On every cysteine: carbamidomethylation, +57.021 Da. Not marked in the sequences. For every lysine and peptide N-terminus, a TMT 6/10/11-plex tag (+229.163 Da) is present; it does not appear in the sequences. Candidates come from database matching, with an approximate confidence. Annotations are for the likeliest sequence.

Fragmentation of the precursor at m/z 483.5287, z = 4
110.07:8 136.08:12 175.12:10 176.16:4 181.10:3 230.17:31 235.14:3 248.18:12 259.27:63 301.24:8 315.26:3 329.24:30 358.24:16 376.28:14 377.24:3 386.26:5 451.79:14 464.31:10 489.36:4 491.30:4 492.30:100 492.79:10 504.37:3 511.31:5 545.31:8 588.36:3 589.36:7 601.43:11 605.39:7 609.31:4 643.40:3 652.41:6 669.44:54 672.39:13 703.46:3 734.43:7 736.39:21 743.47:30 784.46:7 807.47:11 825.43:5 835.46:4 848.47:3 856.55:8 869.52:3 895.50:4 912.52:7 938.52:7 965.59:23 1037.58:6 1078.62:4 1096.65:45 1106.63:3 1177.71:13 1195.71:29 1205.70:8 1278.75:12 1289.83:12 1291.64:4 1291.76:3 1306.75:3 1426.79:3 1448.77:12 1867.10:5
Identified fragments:
y1 +R 175.12
y3 +HK 669.44
y4 +D 784.46
y5 +Q 912.52
y7 +IA 1096.65
y8 +V 1195.71
b1 +V 329.24
b2 +Y 492.30
b3 +P 589.36
b4 +M(ox) 736.39
b5 +V 835.46
y3-NH3 652.41
y5-NH3 895.50
y8-H2O 1177.71
y9-CH4SO 1278.75
b4-CH4SO 672.39
a1 301.24
a2 464.31
a5 807.47
imm(H) 110.07
imm(Y) 136.08
tag ion 230.17
Ranking:
1) VYPM(ox)VIAQDHKR 99%
Chemical formula: C81[13C]8H145N21[15N]2O22S
Theoretical neutral mass: 1930.0864 Da
Explained intensity: 55%
Bonds covered: 9 of 11
Species: Bacillus subtilis
Neutral mass: 1930.086 Da

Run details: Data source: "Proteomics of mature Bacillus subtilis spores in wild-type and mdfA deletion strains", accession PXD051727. The sample derives from Bacillus subtilis PY79. Sample details: strain: PY79; material: mature spores; extract: high pH reversed-phase peptide fraction; fraction: 5. The peptides come from proteins digested with trypsin. The measurements were made on Orbitrap Fusion.